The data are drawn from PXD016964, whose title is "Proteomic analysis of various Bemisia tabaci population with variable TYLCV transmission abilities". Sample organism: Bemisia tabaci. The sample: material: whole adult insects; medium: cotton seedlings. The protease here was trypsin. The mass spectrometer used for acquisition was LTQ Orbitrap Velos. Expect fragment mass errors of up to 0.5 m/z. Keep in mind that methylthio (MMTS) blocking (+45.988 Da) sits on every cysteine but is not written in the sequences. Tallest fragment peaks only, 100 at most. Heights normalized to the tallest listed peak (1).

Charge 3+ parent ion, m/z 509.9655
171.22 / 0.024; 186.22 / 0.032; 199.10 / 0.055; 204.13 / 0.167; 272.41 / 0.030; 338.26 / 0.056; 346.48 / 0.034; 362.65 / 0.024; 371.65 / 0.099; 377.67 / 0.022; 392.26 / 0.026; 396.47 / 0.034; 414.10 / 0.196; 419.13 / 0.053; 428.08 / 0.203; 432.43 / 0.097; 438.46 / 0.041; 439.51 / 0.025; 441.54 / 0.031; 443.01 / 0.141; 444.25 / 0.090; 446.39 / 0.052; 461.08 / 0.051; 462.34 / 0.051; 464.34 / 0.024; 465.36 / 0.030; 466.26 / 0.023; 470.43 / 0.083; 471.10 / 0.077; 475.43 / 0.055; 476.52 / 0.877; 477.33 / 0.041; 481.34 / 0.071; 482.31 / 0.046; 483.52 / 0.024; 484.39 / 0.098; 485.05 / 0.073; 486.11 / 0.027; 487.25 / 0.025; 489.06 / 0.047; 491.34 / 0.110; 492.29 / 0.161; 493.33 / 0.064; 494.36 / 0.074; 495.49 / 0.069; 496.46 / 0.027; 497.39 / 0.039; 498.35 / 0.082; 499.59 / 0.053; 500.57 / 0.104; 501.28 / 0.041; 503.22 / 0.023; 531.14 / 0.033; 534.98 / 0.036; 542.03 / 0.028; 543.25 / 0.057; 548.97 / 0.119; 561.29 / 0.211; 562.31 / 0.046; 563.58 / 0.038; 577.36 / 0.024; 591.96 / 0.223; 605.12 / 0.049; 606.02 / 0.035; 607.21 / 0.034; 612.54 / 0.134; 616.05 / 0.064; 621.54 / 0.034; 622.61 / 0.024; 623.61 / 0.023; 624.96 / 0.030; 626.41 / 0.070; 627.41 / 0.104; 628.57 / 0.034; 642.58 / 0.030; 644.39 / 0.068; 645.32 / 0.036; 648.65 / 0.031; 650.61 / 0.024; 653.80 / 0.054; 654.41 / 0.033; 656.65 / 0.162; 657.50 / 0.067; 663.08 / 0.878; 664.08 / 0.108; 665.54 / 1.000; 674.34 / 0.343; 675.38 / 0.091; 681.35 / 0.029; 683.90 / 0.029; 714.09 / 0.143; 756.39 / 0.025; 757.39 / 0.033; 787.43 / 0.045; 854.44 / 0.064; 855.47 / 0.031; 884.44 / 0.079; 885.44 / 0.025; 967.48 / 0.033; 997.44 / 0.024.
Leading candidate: TPFGKLPILEIDGK - confident, 99%
Chemical formula: C72H118N16O20
Calculated monoisotopic mass: 1526.8708 Da
Error: +2.5 ppm
Share of listed intensity explained: 61%
Cleavages seen: 9 of 13
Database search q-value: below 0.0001
Order not shown by the fragments: G4-L6, I11-D12, G13-K14
Matched peaks:
ion	m/z
b2	199.10
y2	204.13
b7^2	371.65
y4-H2O	414.10
b8^2	428.08
y4	432.43
y8^2	443.01
y13^3	476.52
b9^2	484.39
b10^2	548.97
y5	561.29
y5 iso1	562.31
y11^2	591.96
b6-NH3	627.41
b6-NH3 iso1	628.57
b6	644.39
b6 iso1	645.32
b12^2	663.08
y12^2	665.54
y6	674.34
y6 iso1	675.38
y13^2	714.09
y7	787.43
b8	854.44
b8 iso1	855.47
y8	884.44
y8 iso1	885.44